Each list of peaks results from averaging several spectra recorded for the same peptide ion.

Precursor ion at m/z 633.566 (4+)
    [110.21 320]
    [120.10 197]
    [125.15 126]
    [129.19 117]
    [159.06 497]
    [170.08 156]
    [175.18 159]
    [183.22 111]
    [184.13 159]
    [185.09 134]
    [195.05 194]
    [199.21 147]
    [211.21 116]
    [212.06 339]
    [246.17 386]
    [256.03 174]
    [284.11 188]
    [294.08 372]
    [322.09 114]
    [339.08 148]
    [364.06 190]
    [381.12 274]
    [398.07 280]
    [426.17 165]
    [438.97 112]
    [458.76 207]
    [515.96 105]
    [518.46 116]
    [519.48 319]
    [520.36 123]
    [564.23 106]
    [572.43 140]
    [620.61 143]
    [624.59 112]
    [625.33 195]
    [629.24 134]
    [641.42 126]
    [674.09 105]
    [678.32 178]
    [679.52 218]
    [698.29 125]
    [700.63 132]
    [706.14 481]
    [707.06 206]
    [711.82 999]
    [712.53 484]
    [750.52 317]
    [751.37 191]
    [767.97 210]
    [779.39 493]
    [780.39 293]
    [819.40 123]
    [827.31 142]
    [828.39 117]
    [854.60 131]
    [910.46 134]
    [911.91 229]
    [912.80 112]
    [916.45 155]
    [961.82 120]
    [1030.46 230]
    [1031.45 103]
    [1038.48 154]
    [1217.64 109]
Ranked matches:
1. NPWPN(deam)VDAHSGVLLNHFGLSEAR | fairly high
2. NPWPNVDAHSGVLLN(deam)HFGLSEAR | very low
Too few site-determining ions to place the modification firmly.
Order not fixed by the main ion series: N1-P2, P4-V6, S10-G11, V12-L13, F17-E21
Marked peaks for the leading candidate: immonium H = 110.21 | immonium F = 120.10 | immonium W = 159.06 | y1 = 175.18 | a2 = 184.13 | b2-NH3 = 195.05 | b2 = 212.06 | y2 = 246.17 | b3-NH3 = 381.12 | b3 = 398.07 | y8++ = 458.76 | y9++ = 515.96 | y10++ = 572.43 | y12++ = 678.32 | y14++ = 750.52 | y7 = 779.39 | y7 isotope = 780.39 | y15++ = 819.40 | y16++ = 854.60 | y17++ = 911.91 | y8 = 916.45 | y9 = 1030.46 | y9 isotope = 1031.45

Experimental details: Sampled organism(s): Zea mays. Spectra were acquired by HCD fragmentation. Fragment masses are of low resolution, good to about 0.5 m/z.